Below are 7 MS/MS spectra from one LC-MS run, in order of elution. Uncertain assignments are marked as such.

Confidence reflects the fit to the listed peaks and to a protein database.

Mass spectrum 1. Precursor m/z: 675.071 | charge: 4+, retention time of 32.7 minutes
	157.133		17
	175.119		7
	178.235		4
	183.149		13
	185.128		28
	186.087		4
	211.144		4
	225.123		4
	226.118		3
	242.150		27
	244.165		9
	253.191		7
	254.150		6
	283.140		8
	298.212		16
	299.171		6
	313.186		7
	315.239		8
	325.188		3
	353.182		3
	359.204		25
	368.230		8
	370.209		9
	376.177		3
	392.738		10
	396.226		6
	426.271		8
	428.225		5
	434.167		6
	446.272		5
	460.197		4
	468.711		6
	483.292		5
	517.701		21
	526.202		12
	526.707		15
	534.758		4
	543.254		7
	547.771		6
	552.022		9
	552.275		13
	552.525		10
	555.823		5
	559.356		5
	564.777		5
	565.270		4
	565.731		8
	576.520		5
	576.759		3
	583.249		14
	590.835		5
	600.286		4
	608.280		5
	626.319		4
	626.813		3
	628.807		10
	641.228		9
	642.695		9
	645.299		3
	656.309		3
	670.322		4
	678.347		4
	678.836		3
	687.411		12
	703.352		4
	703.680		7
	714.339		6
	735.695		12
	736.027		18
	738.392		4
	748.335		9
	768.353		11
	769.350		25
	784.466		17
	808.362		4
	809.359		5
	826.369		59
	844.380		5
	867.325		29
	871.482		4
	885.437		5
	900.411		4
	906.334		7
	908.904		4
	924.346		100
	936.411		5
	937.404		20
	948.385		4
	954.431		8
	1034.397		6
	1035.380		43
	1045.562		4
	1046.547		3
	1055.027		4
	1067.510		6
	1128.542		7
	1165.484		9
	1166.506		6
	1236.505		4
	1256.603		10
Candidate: [Gln->pyro-Glu]-QPQRDAS[Phospho]PGRGSHSQSSSPGALTLGR (75%); else [Gln->pyro-Glu]-QPQRDASPGRGS[Phospho]HSQSSSPGALTLGR (5%)
The site of the modification is ambiguous.
Annotation under the best match: {"y1+": 175.119, "y4+": 446.272, "y5+": 559.356, "y7+": 687.411, "y8+": 784.466, "y8++": 392.738, "y11+": 1045.562, "b5+": 608.280, "b7-H3PO4+": 748.335, "b13-H3PO4++": 670.322, "b18-H2O++": 948.385}

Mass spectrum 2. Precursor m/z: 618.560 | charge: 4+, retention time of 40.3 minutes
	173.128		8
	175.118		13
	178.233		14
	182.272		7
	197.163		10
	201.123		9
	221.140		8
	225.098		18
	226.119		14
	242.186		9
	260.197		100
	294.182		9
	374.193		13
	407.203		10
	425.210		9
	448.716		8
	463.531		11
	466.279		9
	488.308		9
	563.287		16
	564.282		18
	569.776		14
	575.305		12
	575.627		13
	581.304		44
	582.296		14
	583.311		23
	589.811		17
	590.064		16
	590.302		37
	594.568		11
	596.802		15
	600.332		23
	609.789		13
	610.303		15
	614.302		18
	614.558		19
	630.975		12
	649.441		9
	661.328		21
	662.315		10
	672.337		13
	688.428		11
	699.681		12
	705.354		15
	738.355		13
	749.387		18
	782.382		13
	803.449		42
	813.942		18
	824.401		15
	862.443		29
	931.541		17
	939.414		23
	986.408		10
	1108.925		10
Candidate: KIDSHPS[Phospho]PSHSSTVKDSLIDLK (80%)
Annotation: {"y2+": 260.197, "y4+": 488.308, "y6+": 688.428, "y7+": 803.449, "y8+": 931.541, "y8++": 466.279, "y15++": 813.942, "y17+++": 630.975, "b2+": 242.186, "b5+": 581.304, "b19+++": 699.681, "b5-H2O+": 563.287, "b5-NH3+": 564.282, "b6-NH3+": 661.328, "b7-H3PO4++": 374.193, "prec-NH3++++": 614.302, "prec-NH3++++ M+1": 614.558}

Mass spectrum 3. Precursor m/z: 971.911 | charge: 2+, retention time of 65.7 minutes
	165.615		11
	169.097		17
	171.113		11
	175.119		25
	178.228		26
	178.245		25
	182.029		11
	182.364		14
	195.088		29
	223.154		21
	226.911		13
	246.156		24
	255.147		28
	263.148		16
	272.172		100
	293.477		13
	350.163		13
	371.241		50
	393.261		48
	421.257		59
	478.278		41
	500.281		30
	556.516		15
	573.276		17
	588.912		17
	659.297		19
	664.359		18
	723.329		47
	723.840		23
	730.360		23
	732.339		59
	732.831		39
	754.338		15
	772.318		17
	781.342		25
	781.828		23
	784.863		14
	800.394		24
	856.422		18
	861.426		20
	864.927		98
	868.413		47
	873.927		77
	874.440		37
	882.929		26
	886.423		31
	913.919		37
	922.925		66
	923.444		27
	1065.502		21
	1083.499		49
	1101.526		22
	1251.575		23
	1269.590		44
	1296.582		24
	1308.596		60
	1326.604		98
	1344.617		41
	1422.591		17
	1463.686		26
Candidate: GLLHGWS[Phospho]QSS[Phospho]TEEVPR (40%); else GLLHGWS[Phospho]QS[Phospho]STEEVPR (30%); else GLLHGWS[Phospho]QSST[Phospho]EEVPR (20%)
The site of the modification is ambiguous.
Taxon: Mus musculus
Annotation under the best match: {"y1+": 175.119, "y2+": 272.172, "y3+": 371.241, "y4+": 500.281, "b2+": 171.113, "b4+": 421.257, "b5+": 478.278, "b6+": 664.359, "y2-NH3+": 255.147, "y8-H3PO4+": 886.423, "b8-H3PO4+": 861.426, "a4+": 393.261, "prec-H3PO4++": 922.925}

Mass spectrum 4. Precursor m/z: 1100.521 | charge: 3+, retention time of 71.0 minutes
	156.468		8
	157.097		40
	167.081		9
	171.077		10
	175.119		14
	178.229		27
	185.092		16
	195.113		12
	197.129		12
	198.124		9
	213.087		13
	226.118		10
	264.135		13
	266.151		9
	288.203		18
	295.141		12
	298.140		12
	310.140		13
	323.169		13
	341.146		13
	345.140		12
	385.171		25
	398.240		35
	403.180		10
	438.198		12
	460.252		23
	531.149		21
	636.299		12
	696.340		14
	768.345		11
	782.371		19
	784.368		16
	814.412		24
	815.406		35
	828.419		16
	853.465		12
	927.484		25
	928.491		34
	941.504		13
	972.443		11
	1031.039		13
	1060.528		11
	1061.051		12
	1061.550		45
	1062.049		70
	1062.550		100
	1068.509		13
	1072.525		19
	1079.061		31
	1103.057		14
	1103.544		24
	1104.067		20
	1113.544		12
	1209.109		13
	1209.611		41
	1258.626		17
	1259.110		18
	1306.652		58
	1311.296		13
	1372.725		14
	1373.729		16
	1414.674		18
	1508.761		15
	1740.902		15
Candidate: DSLSVSSNDAS[Phospho]PPASVASLQPHMIGAQSSPGPK (55%); else DSLSVS[Phospho]SNDASPPASVASLQPHMIGAQSSPGPK (15%); else DSLSVSS[Phospho]NDASPPASVASLQPHMIGAQSSPGPK (15%)
The site of the modification is ambiguous.
Taxon: Mus musculus
Annotation under the best match: {"y4+": 398.240, "y9+": 828.419, "y10+": 941.504, "y11+": 1072.525, "y12+": 1209.611, "y13+": 1306.652, "y22++": 1079.061, "b4+": 403.180, "b3-H2O+": 298.140, "b4-H2O+": 385.171, "internal PPA": 266.151}

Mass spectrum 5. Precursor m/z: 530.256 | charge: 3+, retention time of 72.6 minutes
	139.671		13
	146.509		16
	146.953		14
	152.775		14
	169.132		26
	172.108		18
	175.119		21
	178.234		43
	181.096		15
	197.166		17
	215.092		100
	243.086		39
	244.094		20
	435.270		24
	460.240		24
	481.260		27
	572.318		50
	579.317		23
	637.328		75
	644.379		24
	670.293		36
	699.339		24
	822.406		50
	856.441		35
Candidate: KGS[Phospho]FGLPGQSDFLR (90%)
Bonds covered: 5 of 13 | Taxon: Mus musculus | Order taken from the database: K1-L6, G8-Q9, S10-D11, F12-L13
Annotation: {"y1+": 175.119, "y3+": 435.270, "y5+": 637.328, "y7+": 822.406, "b6+": 670.293, "b6-H3PO4+": 572.318}

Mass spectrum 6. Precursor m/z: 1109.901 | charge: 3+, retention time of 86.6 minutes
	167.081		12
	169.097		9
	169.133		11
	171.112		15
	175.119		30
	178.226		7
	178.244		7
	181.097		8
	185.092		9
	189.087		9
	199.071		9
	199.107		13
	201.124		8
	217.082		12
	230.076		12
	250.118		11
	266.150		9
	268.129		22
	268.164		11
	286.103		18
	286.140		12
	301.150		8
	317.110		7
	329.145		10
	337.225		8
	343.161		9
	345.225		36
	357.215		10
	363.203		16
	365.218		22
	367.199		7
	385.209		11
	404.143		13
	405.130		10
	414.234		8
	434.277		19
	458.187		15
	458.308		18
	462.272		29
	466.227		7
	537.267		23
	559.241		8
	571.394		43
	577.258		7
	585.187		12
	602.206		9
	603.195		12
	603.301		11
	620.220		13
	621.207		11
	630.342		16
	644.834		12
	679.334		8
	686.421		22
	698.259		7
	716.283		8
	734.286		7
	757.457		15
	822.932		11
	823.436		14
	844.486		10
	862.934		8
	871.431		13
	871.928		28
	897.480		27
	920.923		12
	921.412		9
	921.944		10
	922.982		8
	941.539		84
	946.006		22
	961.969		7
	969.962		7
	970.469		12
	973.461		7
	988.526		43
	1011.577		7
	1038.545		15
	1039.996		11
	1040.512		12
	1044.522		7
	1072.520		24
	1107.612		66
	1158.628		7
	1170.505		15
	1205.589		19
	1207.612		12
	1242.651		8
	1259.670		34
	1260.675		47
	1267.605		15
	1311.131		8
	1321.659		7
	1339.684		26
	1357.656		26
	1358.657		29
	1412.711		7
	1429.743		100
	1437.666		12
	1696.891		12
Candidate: KLS[Phospho]TTGSSDGGVPVAPPPAVPSSGLPASVMTNIR (25%); else KLSTTGS[Phospho]SDGGVPVAPPPAVPSSGLPASVMTNIR (20%); else KLSTTGSS[Phospho]DGGVPVAPPPAVPSSGLPASVMTNIR (15%); else KLST[Phospho]TGSSDGGVPVAPPPAVPSSGLPASVMTNIR (15%)
The site of the modification is ambiguous.
Annotation under the best match: {"y1+": 175.119, "y6++": 367.199, "y9+": 988.526, "y11+": 1158.628, "y14+": 1429.743, "y17+": 1696.891, "y18++": 897.480, "y19++": 946.006, "b12+": 1170.505, "b15+": 1437.666, "y14-NH3+": 1412.711, "b11-H3PO4+": 973.461, "b12-H3PO4+": 1072.520, "b15-H3PO4+": 1339.684, "internal DGG": 230.076, "internal APP": 266.150, "internal PVA": 268.164, "internal SDGG": 317.110, "internal DGGV": 329.145, "internal APPP": 363.203, "internal PVAP": 365.218, "internal PVAPP": 462.272}

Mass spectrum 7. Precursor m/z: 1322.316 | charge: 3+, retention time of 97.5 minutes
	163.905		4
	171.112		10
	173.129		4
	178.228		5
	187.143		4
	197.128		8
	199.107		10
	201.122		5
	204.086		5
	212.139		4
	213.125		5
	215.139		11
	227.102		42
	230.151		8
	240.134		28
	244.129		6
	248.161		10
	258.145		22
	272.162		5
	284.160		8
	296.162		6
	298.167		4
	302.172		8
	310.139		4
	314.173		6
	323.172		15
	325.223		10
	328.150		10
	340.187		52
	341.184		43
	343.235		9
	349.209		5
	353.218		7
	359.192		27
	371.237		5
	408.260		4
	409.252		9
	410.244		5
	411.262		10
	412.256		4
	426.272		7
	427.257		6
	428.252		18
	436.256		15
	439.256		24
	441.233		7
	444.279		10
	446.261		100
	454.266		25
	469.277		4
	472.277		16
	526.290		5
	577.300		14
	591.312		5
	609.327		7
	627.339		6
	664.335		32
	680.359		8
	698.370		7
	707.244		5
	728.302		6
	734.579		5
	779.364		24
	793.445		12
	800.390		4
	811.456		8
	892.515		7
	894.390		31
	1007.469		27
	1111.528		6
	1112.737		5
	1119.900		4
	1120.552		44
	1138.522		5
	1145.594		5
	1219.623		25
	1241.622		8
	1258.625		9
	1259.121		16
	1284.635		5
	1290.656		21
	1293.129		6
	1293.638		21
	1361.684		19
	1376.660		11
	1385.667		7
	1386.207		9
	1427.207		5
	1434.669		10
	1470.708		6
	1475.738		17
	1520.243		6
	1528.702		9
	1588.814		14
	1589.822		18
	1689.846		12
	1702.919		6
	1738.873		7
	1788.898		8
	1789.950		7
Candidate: LGSLTPEIVSTPSS[Phospho]PEEEDKSILNAAVLIDDSMPTTK (65%); else LGSLTPEIVST[Phospho]PSSPEEEDKSILNAAVLIDDSMPTTK (20%); else LGSLTPEIVS[Phospho]TPSSPEEEDKSILNAAVLIDDSMPTTK (5%); else LGSLTPEIVSTPS[Phospho]SPEEEDKSILNAAVLIDDSMPTTK (5%)
The site of the modification is ambiguous.
Taxon: Mus musculus
Annotation under the best match: {"y2+": 248.161, "y3+": 349.209, "y4+": 446.261, "y5+": 577.300, "y6+": 664.335, "y7+": 779.364, "y8+": 894.390, "y9+": 1007.469, "y10+": 1120.552, "y11+": 1219.623, "y12+": 1290.656, "y13+": 1361.684, "y14+": 1475.738, "y15+": 1588.814, "y23++": 1258.625, "b2+": 171.112, "b3+": 258.145, "b5+": 472.277, "b7+": 698.370, "b8+": 811.456, "y4-H2O+": 428.252, "y24-H3PO4++": 1293.129, "b3-H2O+": 240.134, "b4-H2O+": 353.218, "b5-H2O+": 454.266, "b7-H2O+": 680.359, "b8-H2O+": 793.445, "b9-H2O+": 892.515, "b28-H2O++": 1470.708, "a3+": 230.151, "a5+": 444.279, "internal SL-CO": 173.129, "internal LT-CO": 187.143, "internal LT-H2O": 197.128, "internal TP": 199.107, "internal SL": 201.122, "internal LT": 215.139, "internal PE": 227.102, "internal DK": 244.129, "internal SLT-H2O": 284.160, "internal SLT": 302.172, "internal TPE-H2O": 310.139, "internal TPE": 328.150, "internal PEI": 340.187, "internal GSLT": 359.192, "internal ILNA": 412.256, "internal PEIV": 439.256, "internal LTPE": 441.233, "internal PEIVS": 526.290, "internal PEIVST": 627.339, "y23++ M+1": 1259.121, "y15+ M+1": 1589.822}

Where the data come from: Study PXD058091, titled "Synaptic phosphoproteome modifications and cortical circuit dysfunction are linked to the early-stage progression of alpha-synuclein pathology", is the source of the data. Taxon: Mus musculus. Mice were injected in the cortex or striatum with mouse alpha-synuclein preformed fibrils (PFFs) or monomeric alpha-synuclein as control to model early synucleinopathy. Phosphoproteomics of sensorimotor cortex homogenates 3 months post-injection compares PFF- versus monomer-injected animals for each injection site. The sample: strain: C57; material: sensorimotor cortex homogenate; treatment: alpha-synuclein preformed fibrils; time: 3 months post-injection; extract: phosphopeptide enrichment (PolyMAC). Protease: trypsin. Instrument: Orbitrap Fusion Lumos; fragmentation: HCD.